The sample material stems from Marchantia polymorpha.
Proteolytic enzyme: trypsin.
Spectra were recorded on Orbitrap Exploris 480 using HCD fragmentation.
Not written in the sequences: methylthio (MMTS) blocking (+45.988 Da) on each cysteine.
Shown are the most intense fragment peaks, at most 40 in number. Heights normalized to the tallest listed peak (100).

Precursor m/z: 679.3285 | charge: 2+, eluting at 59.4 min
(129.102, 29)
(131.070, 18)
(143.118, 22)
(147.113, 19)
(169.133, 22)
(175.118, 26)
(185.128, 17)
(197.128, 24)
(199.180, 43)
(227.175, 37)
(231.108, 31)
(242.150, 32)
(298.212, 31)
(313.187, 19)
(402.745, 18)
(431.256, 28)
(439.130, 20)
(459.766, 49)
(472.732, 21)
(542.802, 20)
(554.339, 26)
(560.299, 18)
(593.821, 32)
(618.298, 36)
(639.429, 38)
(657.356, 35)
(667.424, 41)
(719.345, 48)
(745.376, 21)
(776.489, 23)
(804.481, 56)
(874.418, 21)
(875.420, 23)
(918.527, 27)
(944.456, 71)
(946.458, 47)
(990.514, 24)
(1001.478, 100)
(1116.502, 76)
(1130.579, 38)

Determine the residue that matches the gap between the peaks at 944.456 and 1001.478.
A gap of 57.022 fits glycine (G), residue mass 57.021.

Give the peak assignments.
y1 +R = 175.118, y4 +WQE = 618.298, y5 +T = 719.345, y7 +PQ = 944.456, y7 2+ = 472.732, y8 +G = 1001.478, y9 +D = 1116.502, b3 +AGI = 242.150

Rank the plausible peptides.
AGIDGPQTWQER - 99%

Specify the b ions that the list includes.
b3.

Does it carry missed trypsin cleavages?
There are none.

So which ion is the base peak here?
m/z 1001.478 = y8; the last 8 residues (GPQTWQER), charge 1+.